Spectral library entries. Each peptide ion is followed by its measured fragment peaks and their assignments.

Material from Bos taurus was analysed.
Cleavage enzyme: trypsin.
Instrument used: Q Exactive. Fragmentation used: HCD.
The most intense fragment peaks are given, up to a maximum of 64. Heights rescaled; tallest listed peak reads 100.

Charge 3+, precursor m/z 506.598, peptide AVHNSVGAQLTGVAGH
[
147.11	9
156.08	11 [y1]
157.06	6
167.04	3
174.09	4
175.12	3
183.15	11
185.06	9
202.08	71
204.13	14
211.14	7
213.03	32
213.10	7 [y2]
214.12	4
215.14	4
217.30	8
228.10	7
241.08	4
256.09	4
260.20	3
273.12	22
284.13	8 [y3]
294.18	7
303.98	3
319.16	11
324.23	6
325.15	9
350.70	4
353.14	4
354.69	3
371.23	31
377.20	4
383.20	3 [y4]
391.25	3
406.75	8
407.16	3
418.23	13 [y9-H2O++]
423.30	3
440.23	12 [y5]
488.59	6
489.25	3
498.26	3
509.25	3 [b5]
531.31	23
533.28	3
538.33	11
541.27	11 [y6]
560.31	3
583.80	4
608.31	3 [b6]
616.31	4
626.82	7
627.32	9
644.40	24
654.36	5 [y7]
660.37	8
665.34	6 [b7]
683.86	4
736.37	7 [b8]
741.45	100
787.44	4
812.49	33
864.43	10 [b9]
916.48	3
]
Conf.: secure, 99%

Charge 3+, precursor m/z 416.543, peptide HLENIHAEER
[
147.11	58
170.06	17
173.13	18
175.12	52 [y1]
183.11	26
187.14	38
195.09	14
201.12	18
204.13	33
208.07	16
215.14	16
215.91	39
215.93	19
223.15	30 [a2]
225.10	62
229.12	13
239.11	17
240.14	21
251.15	34 [b2]
258.15	76
262.14	19
274.19	34
276.16	31
294.12	24
304.00	14
304.16	43 [y2]
307.66	15
312.18	17
316.67	29
321.15	34 [y5++]
330.67	16
349.80	20
357.18	15 [internal LEN]
372.69	19 [b6++]
375.23	37
395.68	16
398.21	19
410.54	21
410.87	23
433.20	25 [y3]
472.64	17
474.27	23
481.15	22
481.65	72
486.26	40
490.23	13 [y8-H2O++]
494.24	34 [b4]
499.24	16 [y8++]
504.24	100 [y4]
523.26	21
524.19	18
555.78	31 [y9++]
571.29	13
573.71	20
579.33	22 [a5]
588.31	60
607.32	44 [b5]
619.27	22
634.34	34
637.20	20
641.30	65 [y5]
669.17	54
735.38	25
896.43	13
]
Conf.: secure, 99%